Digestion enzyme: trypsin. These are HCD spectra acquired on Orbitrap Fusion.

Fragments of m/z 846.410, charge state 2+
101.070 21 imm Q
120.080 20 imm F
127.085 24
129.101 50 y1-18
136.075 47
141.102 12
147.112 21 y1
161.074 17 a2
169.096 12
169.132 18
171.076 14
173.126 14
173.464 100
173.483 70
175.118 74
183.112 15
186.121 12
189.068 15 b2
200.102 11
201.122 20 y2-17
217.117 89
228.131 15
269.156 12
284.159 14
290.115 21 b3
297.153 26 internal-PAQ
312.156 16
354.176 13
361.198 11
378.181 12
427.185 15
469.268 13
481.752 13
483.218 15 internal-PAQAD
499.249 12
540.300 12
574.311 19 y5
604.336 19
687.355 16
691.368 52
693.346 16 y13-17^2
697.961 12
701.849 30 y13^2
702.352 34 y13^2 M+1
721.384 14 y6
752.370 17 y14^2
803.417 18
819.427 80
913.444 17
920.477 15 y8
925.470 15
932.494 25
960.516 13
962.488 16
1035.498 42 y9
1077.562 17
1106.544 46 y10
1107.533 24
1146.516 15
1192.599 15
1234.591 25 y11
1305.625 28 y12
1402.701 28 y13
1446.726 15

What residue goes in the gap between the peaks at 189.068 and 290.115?
The step is 101.047; threonine (T) has residue mass 101.048 and matches it.

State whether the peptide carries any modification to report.
None.

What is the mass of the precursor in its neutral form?
1690.805 Da, the result of (m/z minus 1.00728) times 2.

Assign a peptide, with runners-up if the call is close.
GMTPAQADAQFLENAK, almost certain

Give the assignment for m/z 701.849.
The peak at m/z 701.849 is assigned to y13^2, which represents the last 13 residues (PAQADAQFLENAK), charge 2+.

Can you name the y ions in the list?
y1, y5, y6, y8, y9, y10, y11, y12, y13 and y14.

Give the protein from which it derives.
Band 2 isoform X3 (ROHU_035537, A0A498LCY6), residues 440 to 455.

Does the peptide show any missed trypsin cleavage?
None.